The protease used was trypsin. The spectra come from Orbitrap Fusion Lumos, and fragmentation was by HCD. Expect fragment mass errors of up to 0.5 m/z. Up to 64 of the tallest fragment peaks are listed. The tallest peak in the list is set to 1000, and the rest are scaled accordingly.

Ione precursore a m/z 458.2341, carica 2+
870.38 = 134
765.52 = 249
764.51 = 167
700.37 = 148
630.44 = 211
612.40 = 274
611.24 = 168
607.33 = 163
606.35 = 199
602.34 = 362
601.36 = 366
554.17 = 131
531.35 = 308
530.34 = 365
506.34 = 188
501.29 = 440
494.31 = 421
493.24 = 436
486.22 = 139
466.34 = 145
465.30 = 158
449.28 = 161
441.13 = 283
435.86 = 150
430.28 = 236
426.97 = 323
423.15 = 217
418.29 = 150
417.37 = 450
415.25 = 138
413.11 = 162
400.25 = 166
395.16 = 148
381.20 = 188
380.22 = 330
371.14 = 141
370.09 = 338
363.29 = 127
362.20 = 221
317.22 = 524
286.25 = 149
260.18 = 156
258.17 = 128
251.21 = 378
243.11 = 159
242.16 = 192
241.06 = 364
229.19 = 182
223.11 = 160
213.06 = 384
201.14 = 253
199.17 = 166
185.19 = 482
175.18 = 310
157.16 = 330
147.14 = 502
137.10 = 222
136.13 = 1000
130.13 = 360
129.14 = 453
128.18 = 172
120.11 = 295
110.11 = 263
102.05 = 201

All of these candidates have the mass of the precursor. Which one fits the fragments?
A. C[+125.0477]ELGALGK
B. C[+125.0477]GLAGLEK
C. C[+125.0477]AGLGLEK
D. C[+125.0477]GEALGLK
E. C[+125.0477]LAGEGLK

It is D, C[+125.0477]GEALGLK.

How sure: secure
Explained peaks: 129.14 y1-H2O | 147.14 y1 | 201.14 a1 | 251.21 y5++ | 258.17 a2 | 260.18 y2 | 286.25 b2 | 317.22 y3 | 415.25 b3 | 430.28 y4 | 449.28 parent-H2O++ | 486.22 b4 | 501.29 y5 | 612.40 y6-H2O | 630.44 y6